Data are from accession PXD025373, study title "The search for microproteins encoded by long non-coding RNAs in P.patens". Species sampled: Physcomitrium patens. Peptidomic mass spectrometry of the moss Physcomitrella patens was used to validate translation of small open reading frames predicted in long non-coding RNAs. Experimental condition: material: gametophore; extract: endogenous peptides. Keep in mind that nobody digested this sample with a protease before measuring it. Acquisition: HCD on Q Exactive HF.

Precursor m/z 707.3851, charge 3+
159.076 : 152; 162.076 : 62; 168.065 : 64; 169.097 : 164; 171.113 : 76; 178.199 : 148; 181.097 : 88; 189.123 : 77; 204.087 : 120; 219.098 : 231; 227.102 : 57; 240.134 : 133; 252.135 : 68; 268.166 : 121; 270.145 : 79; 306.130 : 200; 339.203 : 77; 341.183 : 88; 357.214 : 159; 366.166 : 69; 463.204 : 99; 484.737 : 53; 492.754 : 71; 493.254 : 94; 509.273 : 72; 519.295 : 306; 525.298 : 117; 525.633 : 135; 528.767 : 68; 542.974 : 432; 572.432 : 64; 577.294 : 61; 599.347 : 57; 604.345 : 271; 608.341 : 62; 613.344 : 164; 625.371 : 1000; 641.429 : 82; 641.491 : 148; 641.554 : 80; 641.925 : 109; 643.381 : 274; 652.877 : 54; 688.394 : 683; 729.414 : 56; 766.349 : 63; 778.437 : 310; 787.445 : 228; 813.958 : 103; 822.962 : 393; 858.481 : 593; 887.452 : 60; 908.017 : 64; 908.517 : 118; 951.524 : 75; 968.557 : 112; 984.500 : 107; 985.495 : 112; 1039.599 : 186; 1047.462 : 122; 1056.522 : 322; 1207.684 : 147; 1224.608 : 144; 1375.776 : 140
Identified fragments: y_2 = 219.098; internal APA = 240.134; internal APT-18 = 252.135; internal PAV = 268.166; internal APT = 270.145; y_3 = 306.130; internal PAVA = 339.203; internal APTA = 341.183; internal PAPTAA = 509.273; b_12(2+) = 604.345; b_13(2+) = 652.877; b_14(2+) = 688.394; b_16-18(2+) = 778.437; b_16(2+) = 787.445; b_17-18(2+) = 813.958; b_17(2+) = 822.962; b_18(2+) = 858.481; b_19(2+) = 908.017; b_19(2+) isotope = 908.517; b_20(2+) = 951.524; b_9 = 968.557; y_11 = 984.500; y_11 isotope = 985.495; b_10 = 1039.599; b_12 = 1207.684; b_14 = 1375.776
Interpretation: LEKAMKPAVAPAPAPTAAVSAE - very high
Mods: none | Elemental formula: C94H158N24O29S | Calculated monoisotopic mass: 2119.1347 Da | Error: -0.6 ppm